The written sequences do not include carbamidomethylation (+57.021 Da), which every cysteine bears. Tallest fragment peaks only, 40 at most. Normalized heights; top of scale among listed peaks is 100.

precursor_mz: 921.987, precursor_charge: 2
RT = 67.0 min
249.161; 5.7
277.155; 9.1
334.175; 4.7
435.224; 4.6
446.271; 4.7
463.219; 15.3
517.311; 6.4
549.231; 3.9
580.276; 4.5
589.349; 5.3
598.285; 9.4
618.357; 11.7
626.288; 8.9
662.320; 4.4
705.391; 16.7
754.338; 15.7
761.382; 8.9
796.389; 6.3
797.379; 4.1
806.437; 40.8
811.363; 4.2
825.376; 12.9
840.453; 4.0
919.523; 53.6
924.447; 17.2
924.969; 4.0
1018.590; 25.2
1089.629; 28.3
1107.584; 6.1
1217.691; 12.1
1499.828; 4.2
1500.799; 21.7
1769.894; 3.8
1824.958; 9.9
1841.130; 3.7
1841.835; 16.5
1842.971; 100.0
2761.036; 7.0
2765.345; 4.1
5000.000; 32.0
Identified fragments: y10 (1018.59), y11 +A (1089.63), y12 +Q (1217.69), y16 2+ (840.45), b2 +YL (277.16), b3 +G (334.18), b4 +E (463.22), b5 +Y (626.29), b6 +Q (754.34), b7 +A (825.38), a2 (249.16), a4 (435.22), a5 (598.29), a7 (797.38), prec (1842.97)
Sequences that fit:
1) YLGEYQAIITSTAGSIR, probability 85%
Mods: none; Formula: C82H131N21O27; Monoisotopic mass: 1841.9523 Da; Explained intensity: 46%; Order not shown by the fragments: I8-R17

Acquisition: This one is from Adineta vaga. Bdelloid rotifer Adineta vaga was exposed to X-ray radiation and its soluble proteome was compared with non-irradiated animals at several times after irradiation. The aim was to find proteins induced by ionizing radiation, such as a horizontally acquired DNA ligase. Experimental condition: material: whole animal soluble protein extract. The protease used was trypsin. Instrument of acquisition: timsTOF Pro.